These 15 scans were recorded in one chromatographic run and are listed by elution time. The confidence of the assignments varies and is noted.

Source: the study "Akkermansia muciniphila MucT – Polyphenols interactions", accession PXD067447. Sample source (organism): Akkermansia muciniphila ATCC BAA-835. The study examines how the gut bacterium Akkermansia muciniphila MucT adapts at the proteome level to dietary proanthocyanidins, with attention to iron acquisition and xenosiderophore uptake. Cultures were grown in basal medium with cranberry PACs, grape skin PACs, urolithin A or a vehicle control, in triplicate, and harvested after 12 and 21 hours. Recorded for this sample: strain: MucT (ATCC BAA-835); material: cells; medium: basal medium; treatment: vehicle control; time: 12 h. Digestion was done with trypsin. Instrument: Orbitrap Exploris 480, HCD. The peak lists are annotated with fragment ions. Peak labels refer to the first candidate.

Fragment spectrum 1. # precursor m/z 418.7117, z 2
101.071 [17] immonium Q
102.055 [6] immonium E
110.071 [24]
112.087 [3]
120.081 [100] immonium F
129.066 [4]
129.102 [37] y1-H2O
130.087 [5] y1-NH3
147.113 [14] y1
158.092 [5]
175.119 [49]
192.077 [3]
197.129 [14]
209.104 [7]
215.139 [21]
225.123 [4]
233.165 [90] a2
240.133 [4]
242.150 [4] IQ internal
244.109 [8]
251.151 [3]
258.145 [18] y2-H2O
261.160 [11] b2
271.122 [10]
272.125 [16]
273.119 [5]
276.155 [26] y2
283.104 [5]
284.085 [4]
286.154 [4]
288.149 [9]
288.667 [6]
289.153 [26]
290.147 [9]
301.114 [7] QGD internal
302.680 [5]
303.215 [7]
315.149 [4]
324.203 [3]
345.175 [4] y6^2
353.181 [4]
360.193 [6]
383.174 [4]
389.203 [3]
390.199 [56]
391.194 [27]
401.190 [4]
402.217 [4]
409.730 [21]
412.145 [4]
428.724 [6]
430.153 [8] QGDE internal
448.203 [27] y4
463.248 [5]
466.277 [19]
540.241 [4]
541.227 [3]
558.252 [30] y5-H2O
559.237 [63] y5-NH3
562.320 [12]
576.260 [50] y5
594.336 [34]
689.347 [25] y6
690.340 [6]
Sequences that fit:
1. FIQGDEK - 98%
Share of listed intensity explained: 53%
Source protein: DUF4340 domain-containing protein (Amuc_0006, B2UL64)
Position in protein: 393-399
Protein's organism: Akkermansia muciniphila

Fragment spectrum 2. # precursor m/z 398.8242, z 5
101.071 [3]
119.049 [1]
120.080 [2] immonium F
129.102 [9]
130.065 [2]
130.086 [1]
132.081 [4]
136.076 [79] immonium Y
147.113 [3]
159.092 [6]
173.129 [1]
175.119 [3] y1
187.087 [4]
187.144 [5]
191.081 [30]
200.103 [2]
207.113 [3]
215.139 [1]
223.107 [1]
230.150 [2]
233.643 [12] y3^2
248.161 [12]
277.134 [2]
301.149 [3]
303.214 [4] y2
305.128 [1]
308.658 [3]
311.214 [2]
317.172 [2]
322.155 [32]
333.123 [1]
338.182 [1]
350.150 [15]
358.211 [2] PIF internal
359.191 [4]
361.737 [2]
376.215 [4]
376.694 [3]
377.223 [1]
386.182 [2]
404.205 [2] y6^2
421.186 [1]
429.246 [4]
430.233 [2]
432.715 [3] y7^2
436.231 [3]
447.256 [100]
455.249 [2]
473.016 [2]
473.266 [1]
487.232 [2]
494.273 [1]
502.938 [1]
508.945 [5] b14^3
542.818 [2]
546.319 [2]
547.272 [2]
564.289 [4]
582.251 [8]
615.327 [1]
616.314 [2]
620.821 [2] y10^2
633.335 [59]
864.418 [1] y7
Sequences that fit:
1. TGKRPPIFTKGPEDYKR - 90%
Share of listed intensity explained: 24%
Source protein: Glycosyl hydrolase family 109 protein 1 (Amuc_0017, B2UL75)
Position in protein: 123-139
Protein's organism: Akkermansia muciniphila

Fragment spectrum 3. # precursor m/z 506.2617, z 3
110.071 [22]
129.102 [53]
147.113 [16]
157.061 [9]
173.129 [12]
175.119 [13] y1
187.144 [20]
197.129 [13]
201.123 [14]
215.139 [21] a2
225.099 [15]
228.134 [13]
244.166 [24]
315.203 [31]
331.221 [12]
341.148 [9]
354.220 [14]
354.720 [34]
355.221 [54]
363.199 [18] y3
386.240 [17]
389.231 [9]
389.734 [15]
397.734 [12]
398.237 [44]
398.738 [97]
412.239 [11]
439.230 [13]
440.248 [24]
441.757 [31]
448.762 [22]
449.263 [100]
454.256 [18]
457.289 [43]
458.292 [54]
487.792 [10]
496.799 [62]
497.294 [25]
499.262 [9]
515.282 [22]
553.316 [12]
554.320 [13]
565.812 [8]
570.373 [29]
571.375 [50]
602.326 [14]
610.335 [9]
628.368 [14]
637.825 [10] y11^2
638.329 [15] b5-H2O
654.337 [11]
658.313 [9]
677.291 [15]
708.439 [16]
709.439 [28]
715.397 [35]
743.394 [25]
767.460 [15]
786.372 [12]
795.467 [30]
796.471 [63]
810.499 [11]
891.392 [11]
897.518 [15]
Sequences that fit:
1. ELQRELGNDVTSR - 90%
Share of listed intensity explained: 5%
Source protein: Histone family protein DNA-binding protein (Amuc_0854, B2UQF2)
Position in protein: 9-21
Protein's organism: Akkermansia muciniphila

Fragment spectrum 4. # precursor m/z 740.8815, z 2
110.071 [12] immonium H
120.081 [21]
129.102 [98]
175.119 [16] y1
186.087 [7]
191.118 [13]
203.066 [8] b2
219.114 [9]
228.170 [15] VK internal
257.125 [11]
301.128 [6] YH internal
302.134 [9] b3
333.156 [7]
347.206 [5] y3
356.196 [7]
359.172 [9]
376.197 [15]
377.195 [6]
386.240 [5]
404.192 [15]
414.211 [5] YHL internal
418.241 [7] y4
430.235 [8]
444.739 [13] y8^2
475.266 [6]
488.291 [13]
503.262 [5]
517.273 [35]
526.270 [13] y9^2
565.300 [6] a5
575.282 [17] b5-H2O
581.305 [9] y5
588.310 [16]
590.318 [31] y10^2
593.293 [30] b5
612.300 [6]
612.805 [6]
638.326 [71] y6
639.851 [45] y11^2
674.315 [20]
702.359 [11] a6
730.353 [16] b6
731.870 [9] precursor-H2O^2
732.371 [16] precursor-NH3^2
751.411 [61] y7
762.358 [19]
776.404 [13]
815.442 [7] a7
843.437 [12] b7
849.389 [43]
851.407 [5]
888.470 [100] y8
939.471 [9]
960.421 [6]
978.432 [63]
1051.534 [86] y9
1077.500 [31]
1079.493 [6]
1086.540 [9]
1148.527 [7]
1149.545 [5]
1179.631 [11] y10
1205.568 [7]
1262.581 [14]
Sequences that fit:
1. SDVKYHLGYAATR - 99%
Share of listed intensity explained: 53%
Source protein: oxoglutarate dehydrogenase (succinyl-transferring) (Amuc_1693, B2UM67)
Position in protein: 278-290
Protein's organism: Akkermansia muciniphila

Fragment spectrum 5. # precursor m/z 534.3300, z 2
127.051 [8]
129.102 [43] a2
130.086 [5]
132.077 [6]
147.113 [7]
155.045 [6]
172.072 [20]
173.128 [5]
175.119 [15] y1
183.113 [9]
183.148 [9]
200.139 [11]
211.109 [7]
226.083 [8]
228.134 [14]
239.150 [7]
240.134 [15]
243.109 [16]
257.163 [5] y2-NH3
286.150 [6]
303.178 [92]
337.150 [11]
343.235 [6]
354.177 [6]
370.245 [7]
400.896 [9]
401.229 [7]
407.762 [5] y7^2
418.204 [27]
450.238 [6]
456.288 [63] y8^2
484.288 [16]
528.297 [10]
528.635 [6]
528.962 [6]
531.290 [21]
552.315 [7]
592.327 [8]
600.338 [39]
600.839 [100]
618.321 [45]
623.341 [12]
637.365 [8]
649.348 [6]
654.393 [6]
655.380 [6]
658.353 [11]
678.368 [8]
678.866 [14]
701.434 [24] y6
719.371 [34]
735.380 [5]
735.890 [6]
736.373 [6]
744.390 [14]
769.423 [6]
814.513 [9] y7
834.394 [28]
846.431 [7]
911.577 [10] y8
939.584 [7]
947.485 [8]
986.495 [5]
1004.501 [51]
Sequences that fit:
1. GVPLGEIKVR - 90%
Share of listed intensity explained: 17%
Source protein: Efflux transporter, RND family, MFP subunit (Amuc_0889, B2UQI7)
Position in protein: 235-244
Protein's organism: Akkermansia muciniphila
Another precursor seems to contribute: INQKLGLDTSLDQR (3+, m/z 534.29): 228.134 b2 | 303.178 y2 | 418.204 y3 | 484.288 b4 | 531.290 y4 | 618.321 y5 | 654.393 b6 | 719.371 y6 | 834.394 y7 | 947.485 y8 | 1004.501 y9

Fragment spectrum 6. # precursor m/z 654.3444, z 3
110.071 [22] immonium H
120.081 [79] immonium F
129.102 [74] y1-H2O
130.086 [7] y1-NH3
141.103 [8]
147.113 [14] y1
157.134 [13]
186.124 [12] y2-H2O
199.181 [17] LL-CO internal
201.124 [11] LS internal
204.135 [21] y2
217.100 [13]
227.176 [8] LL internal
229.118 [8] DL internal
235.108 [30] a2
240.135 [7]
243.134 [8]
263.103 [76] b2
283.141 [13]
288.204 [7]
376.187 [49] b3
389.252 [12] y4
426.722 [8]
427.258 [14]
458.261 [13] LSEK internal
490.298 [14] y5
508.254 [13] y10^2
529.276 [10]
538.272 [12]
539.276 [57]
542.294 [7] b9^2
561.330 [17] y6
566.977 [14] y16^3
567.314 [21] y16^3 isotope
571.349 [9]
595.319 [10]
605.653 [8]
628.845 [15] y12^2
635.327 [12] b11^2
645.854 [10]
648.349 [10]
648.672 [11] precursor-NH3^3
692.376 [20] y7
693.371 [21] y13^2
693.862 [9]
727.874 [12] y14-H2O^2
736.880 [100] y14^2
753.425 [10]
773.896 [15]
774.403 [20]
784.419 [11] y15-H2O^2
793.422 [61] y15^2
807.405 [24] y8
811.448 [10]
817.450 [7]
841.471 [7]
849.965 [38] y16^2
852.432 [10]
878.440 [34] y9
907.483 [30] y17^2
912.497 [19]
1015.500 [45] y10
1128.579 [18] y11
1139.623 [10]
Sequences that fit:
1. FDLLSEKIHADMATGKGK - 99%
Share of listed intensity explained: 75%
Source protein: UvrB/UvrC protein (Amuc_0605, B2UPG5)
Position in protein: 170-187
Protein's organism: Akkermansia muciniphila

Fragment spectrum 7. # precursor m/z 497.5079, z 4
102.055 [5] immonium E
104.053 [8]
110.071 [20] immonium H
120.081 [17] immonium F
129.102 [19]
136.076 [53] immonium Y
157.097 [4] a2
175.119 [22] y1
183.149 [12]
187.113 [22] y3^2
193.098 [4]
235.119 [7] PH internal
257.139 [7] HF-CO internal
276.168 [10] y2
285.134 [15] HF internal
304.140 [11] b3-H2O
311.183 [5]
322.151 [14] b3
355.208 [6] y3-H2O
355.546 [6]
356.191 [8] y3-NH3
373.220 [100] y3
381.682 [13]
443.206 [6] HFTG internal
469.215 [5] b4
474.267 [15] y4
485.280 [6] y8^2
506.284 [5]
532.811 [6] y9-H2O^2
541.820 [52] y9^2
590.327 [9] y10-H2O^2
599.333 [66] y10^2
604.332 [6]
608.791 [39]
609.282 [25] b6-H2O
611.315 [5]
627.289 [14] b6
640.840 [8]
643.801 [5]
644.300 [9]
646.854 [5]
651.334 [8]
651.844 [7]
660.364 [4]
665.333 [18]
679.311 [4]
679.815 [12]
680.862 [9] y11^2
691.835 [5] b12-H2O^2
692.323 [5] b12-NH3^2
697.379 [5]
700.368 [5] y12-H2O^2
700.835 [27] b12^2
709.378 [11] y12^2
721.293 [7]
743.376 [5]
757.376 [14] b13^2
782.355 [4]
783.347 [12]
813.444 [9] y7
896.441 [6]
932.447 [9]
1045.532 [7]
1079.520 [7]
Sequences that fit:
1. SPHFTGYDLRPELTPTR - 99%
Share of listed intensity explained: 70%
Source protein: Glycosyl hydrolase family 98 putative carbohydrate-binding module domain-containing protein (Amuc_0026, B2UL84)
Position in protein: 302-318
Protein's organism: Akkermansia muciniphila

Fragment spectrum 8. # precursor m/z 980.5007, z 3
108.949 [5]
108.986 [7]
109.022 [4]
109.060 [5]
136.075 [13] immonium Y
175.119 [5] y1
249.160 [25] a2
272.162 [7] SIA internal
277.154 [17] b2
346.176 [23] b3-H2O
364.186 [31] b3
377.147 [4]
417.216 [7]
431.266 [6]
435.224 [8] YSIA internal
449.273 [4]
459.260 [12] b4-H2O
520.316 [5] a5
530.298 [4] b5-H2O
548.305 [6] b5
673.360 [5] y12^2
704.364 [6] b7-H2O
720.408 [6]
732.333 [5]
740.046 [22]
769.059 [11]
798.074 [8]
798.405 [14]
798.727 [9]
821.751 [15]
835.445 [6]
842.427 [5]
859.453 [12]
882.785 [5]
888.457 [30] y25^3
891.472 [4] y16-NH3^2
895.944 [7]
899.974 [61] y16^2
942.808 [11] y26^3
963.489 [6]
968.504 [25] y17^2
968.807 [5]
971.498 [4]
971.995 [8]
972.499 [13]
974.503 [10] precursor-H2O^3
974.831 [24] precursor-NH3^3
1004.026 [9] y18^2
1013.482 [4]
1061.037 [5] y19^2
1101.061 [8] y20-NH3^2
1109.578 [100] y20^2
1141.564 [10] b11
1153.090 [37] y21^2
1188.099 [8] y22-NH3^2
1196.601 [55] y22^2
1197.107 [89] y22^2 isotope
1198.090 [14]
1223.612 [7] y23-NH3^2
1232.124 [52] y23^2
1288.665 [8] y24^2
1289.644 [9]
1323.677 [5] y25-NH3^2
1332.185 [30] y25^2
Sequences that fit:
1. LYSIASSPNAHPEQVHLCVGAVRYTAR - 90%
Share of listed intensity explained: 77%
Source protein: assimilatory sulfite reductase (NADPH) (Amuc_0631, B2UPJ1)
Position in protein: 165-191
Protein's organism: Akkermansia muciniphila

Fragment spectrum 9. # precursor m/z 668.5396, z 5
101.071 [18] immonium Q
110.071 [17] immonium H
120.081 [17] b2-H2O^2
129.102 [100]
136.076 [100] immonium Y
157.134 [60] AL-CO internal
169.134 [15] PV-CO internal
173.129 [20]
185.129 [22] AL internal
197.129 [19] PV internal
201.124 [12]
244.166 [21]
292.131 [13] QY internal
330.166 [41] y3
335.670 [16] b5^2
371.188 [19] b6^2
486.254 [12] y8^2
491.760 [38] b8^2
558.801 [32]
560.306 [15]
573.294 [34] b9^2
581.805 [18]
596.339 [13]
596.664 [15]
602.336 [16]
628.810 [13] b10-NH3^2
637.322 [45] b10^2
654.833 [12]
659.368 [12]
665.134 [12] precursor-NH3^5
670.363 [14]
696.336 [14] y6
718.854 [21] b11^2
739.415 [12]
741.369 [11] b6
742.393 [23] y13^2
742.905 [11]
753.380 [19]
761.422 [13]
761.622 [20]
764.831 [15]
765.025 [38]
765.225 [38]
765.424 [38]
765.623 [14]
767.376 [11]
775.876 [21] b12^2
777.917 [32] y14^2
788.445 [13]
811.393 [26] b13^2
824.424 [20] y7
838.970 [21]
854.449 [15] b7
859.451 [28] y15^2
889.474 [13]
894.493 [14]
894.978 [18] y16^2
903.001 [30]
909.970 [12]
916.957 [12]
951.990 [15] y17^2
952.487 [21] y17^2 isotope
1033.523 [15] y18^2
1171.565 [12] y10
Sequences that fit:
1. KQEFHALQYQYNAYAAKLAEFKQTHPVD - 99%
Share of listed intensity explained: 56%
Source protein: Lipoprotein (Amuc_1486, B2UL35)
Position in protein: 126-153
Protein's organism: Akkermansia muciniphila

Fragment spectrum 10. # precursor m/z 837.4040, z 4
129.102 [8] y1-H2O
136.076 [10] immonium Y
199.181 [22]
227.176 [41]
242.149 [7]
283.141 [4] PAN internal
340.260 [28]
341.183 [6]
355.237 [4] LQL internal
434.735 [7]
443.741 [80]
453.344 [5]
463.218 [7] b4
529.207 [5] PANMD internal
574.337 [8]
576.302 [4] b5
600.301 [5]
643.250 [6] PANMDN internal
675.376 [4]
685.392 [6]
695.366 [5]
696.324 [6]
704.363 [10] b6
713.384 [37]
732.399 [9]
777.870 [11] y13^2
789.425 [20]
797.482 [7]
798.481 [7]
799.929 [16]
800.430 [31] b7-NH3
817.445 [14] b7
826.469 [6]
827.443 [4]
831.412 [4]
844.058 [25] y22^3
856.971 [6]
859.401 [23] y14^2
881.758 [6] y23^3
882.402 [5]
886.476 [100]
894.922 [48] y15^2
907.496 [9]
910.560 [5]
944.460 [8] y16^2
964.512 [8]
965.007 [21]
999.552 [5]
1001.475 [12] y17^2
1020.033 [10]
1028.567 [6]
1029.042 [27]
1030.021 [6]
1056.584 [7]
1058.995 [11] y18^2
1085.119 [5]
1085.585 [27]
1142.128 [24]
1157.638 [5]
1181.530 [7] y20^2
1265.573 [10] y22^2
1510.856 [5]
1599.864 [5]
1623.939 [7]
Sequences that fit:
1. LGYELQLPANMDNVAYYGRGPEENYADRK - 90%
Share of listed intensity explained: 29%
Source protein: beta-galactosidase (Amuc_0824, B2UQC2)
Position in protein: 950-978
Protein's organism: Akkermansia muciniphila

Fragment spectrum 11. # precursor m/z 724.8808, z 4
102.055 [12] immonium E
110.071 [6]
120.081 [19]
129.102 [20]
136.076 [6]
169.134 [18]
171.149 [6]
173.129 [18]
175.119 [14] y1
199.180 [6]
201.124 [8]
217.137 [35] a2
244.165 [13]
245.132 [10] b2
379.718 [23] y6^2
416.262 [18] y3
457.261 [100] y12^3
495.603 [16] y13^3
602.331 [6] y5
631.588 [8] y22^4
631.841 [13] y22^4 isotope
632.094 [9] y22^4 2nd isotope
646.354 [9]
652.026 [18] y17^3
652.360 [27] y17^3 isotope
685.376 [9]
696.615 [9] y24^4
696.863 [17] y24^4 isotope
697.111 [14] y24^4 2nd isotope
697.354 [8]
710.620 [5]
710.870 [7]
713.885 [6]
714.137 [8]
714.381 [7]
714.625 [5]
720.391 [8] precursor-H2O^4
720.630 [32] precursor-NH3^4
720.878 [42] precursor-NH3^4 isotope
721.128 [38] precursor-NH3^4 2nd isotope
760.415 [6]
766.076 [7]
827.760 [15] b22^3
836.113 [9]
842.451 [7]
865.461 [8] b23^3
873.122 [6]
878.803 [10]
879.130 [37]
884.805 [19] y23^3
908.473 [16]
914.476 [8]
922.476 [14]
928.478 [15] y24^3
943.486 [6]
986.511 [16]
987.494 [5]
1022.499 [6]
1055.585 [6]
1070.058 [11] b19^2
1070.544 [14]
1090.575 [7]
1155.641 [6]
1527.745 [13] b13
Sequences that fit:
1. IMENNLLDRLAEDGRLGIDRADLQR - 90%
Share of listed intensity explained: 60%
Source protein: Adenylosuccinate lyase (Amuc_1941, B2UNN8)
Position in protein: 408-432
Protein's organism: Akkermansia muciniphila

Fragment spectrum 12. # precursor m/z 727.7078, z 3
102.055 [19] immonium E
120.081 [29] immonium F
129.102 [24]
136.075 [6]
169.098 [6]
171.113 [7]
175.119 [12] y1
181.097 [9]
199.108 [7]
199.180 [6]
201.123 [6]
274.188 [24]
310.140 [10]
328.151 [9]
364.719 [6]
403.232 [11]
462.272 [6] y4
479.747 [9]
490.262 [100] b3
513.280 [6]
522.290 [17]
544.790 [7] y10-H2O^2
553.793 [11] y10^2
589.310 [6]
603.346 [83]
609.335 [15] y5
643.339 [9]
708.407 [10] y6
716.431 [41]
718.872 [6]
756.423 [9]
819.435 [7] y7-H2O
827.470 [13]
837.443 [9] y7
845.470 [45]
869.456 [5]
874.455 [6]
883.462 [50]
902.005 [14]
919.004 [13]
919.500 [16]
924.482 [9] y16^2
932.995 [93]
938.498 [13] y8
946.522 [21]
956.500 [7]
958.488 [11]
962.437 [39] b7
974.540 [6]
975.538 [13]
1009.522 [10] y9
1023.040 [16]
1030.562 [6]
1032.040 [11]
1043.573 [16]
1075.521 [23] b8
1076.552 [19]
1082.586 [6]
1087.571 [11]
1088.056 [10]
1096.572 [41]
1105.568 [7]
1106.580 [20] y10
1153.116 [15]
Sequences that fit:
1. FWRDLEDIPATEVFSVTR - 99%
Share of listed intensity explained: 30%
Source protein: 2-succinyl-5-enolpyruvyl-6-hydroxy-3-cyclohexene-1-carboxylate synthase (menD, B2UPN5)
Position in protein: 271-288
Protein's organism: Akkermansia muciniphila
Another precursor seems to contribute: KAKDAELSDFIYRVEVPTELISEVR (4+, m/z 727.64): 274.188 y2 | 403.232 y3 | 603.346 y5 | 643.339 b6 | 716.431 y6 | 756.423 b7 | 845.470 y7 | 946.522 y8 | 958.488 b9 | 1043.573 y9

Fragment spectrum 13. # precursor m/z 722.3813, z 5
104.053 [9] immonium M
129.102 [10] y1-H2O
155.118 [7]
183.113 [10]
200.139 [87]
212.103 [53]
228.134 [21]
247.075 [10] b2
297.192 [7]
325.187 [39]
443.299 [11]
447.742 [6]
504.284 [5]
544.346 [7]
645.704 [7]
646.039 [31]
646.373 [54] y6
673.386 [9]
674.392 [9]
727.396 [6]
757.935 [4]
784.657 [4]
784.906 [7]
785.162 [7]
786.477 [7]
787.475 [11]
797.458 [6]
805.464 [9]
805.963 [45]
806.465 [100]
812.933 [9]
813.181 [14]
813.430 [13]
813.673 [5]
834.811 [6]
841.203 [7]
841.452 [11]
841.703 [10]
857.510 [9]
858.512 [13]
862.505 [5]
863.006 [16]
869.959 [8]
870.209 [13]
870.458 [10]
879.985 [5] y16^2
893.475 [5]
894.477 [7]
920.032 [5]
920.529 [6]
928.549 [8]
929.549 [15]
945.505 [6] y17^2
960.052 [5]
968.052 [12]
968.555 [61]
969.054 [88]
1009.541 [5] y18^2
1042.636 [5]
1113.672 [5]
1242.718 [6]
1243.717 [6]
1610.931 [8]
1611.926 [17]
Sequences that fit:
1. MDILDDPVRMYLKQMGQVSLLTREEEVAISK - 60%
2. something unlisted - 40%
Another precursor seems to contribute: NLPNIPGTIEALAALETPKAK (3+, m/z 721.08): 228.134 b2 | 325.187 b3 | 443.299 y4 | 544.346 y5 | 673.386 y6 | 786.477 y7 | 857.510 y8 | 928.549 y9

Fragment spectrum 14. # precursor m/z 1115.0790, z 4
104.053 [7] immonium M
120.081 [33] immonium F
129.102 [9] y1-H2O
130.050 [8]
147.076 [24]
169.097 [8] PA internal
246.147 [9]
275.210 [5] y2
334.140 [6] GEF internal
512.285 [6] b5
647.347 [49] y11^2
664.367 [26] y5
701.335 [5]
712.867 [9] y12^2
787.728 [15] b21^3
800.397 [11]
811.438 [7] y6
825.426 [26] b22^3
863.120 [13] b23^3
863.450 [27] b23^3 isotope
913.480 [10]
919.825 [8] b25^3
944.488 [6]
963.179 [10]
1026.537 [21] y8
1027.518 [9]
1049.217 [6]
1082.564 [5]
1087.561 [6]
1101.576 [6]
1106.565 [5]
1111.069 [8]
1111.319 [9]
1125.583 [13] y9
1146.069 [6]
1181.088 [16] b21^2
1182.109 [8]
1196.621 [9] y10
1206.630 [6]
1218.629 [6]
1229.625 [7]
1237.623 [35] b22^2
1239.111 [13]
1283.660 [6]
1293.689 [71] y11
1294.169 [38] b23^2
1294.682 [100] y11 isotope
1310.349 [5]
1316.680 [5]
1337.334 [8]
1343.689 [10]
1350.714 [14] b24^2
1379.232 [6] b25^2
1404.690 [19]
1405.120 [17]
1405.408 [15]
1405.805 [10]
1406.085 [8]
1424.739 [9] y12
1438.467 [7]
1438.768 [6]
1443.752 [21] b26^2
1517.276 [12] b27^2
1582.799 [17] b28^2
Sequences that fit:
1. AVNNLVDSHHYVDALERLNEALLIGEFMPAVNTFPYEKK - 90%
Share of listed intensity explained: 68%
Source protein: Tetratricopeptide repeat protein (Amuc_0965, B2UQR2)
Position in protein: 327-365
Protein's organism: Akkermansia muciniphila

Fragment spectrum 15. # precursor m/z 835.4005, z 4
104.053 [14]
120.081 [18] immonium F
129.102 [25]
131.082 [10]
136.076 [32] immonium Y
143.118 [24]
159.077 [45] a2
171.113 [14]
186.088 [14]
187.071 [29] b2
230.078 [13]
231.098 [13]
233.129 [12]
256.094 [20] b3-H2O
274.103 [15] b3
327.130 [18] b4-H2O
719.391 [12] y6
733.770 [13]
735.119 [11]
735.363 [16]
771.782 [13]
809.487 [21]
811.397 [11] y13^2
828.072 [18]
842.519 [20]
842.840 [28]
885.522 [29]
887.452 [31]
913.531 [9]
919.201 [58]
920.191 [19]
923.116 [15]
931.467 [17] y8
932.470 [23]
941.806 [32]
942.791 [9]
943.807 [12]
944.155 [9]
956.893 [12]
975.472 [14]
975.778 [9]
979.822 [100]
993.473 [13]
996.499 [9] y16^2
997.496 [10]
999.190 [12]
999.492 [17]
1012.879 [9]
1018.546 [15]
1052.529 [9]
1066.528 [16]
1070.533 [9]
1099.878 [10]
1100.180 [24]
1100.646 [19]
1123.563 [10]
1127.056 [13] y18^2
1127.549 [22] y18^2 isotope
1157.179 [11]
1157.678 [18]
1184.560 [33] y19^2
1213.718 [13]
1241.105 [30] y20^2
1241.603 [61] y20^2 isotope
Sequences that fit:
1. DASAANDNVIDNFEQIFRHYSPDTNCRIL - 90%
Share of listed intensity explained: 31%
Source protein: site-specific DNA-methyltransferase (adenine-specific) (Amuc_1521, B2ULF5)
Position in protein: 604-632
Protein's organism: Akkermansia muciniphila